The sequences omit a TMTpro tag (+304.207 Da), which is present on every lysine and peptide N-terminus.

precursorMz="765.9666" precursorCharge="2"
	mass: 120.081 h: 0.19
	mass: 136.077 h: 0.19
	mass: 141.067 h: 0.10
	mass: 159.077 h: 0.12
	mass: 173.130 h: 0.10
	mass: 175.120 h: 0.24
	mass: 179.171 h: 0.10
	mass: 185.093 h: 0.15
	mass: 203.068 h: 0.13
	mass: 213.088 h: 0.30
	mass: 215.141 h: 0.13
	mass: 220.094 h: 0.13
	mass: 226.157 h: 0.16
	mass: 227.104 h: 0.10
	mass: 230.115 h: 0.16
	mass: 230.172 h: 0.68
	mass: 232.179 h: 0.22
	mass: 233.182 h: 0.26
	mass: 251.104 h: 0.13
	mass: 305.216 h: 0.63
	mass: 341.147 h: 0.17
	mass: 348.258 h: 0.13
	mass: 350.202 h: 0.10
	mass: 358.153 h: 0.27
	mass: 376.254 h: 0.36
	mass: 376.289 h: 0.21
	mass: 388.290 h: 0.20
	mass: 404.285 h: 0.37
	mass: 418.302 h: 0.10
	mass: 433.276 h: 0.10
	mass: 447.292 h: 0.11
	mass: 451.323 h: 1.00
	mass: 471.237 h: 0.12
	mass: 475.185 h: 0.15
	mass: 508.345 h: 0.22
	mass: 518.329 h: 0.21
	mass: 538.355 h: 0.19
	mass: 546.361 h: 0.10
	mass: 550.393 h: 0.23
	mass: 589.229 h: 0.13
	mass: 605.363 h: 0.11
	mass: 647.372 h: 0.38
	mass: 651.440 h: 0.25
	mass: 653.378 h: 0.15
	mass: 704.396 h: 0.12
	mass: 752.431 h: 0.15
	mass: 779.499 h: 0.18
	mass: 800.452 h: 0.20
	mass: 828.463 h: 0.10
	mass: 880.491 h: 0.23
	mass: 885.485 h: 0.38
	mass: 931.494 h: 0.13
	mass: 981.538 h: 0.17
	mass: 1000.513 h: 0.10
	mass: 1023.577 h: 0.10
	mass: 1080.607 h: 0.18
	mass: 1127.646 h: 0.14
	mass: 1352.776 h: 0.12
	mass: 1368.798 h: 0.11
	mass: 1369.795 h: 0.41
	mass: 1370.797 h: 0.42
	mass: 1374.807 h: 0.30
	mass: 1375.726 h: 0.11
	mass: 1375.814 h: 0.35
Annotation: 120.081 immonium F, 305.216 cleaved tag, 376.289 a1, 404.285 b1, 451.323 y1, 518.329 b2, 550.393 y2, 605.363 b3, 651.440 y3, 752.431 b4, 779.499 y4, 880.491 b5, 981.538 b6, 1080.607 b7, 1127.646 y7
Assignment: VNSFQTVK (confidence 99%)
Chemical formula: C57[13C]14H117N13[15N]4O19
Error: +8.1 ppm
Share of listed intensity explained: 31%
Bond coverage: 7 of 7
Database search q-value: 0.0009
From protein: YLP motif-containing protein 1 (Ylpm1, Q9R0I7)
Protein positions: 464-471

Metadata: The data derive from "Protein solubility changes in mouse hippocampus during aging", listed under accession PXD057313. Species sampled: Mus musculus. Experimental condition: run type: fraction series; material: hippocampus; fraction: 12. The digestion used trypsin. The peptide ions were fragmented by HCD; the mass spectrometer was Orbitrap Exploris 480.